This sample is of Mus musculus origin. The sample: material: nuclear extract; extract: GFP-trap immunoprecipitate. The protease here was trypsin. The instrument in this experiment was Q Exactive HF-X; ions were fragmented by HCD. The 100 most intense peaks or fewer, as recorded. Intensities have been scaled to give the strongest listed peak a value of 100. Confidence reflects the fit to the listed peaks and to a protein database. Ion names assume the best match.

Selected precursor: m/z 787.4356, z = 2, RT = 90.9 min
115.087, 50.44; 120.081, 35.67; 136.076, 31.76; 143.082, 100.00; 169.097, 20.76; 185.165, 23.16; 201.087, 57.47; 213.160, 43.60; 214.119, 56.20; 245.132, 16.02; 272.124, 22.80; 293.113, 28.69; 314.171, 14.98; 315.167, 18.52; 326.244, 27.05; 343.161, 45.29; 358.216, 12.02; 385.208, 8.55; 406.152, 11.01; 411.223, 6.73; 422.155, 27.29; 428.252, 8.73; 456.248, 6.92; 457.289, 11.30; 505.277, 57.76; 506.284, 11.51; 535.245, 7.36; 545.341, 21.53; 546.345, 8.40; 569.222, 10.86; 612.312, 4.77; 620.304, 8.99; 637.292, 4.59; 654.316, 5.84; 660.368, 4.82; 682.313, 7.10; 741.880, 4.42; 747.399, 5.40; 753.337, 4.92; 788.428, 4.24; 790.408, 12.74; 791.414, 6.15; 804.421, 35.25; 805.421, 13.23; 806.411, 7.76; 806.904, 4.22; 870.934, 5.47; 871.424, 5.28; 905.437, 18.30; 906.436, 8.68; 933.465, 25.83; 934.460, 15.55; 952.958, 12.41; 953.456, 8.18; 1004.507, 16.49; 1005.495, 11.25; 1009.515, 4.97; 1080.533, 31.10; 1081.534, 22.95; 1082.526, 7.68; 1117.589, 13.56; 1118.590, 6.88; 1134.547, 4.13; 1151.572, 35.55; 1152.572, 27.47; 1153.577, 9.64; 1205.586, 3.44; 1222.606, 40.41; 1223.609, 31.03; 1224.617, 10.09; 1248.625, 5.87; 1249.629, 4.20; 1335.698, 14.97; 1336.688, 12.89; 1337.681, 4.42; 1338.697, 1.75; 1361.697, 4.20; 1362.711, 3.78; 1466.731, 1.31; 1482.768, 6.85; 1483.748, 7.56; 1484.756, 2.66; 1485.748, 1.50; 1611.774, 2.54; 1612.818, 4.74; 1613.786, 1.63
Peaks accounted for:
505.277: y4
620.304: y5 +D
790.408: y7 +GI
905.437: y8 +D
1004.507: y9 +V
1117.589: y10 +L
1248.625: y11 +M
213.160: b2 +VL
326.244: b3 +L
457.289: b4 +M
185.165: a2
272.124: internal VDG
358.216: internal LLM
385.208: internal LVDG
120.081: F immonium
506.284: y4 M+1
791.414: y7 M+1
906.436: y8 M+1
1118.590: y10 M+1
1249.629: y11 M+1
Proposed sequence: VLLMLVDGIDPNFK (0.99)
Elemental formula: C73H120N16O20S | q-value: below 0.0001 | Source protein: Histone-lysine N-methyltransferase EHMT1 (Ehmt1, Q5DW34) | Species: Mus musculus | Residues the ladder does not order: V1-L2, G8-I9, P11-K14
Likely interfering peptide: AAAEIYEEFLAAFEGSDGNKVK/3 at m/z 787.05, with b2 143.082, b3 214.119, b4 343.161, b5 456.248, y5 545.341, y6 660.368, y7 747.399, y8 804.421, y9 933.465, y10 1080.533, y11 1151.572, y12 1222.606, y13 1335.698, y14 1482.768